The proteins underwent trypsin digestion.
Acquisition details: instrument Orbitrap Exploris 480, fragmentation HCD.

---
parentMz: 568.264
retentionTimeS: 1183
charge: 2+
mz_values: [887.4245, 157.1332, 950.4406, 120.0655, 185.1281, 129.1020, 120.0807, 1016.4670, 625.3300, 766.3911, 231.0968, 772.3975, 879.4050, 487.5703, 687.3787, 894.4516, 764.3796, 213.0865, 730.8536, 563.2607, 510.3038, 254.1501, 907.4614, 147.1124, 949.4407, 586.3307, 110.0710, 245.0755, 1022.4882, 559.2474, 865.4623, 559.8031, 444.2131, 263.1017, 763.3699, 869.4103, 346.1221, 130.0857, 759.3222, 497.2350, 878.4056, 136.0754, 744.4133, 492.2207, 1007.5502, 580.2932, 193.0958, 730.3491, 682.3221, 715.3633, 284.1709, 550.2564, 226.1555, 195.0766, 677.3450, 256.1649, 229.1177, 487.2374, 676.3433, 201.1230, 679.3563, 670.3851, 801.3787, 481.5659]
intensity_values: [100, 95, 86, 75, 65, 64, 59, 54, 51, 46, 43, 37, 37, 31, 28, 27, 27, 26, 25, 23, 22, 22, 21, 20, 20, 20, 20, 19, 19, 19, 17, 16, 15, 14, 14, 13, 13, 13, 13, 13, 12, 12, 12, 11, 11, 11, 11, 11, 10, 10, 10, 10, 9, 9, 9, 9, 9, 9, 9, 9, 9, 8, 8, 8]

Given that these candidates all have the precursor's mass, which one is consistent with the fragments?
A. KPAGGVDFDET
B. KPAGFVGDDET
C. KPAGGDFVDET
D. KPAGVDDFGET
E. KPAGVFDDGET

Candidate A.

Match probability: 0.99
Fragment annotation:
- y1, 120.0655
- immonium F, 120.0807
- b2, 226.1555
- y2-H2O, 231.0968
- y3-H2O, 346.1221
- b9^2, 444.2131
- int PAGGVD, 497.2350
- b6, 510.3038
- b7, 625.3300
- b8, 772.3975
- b9-H2O, 869.4103
- b9, 887.4245
- b10, 1016.4670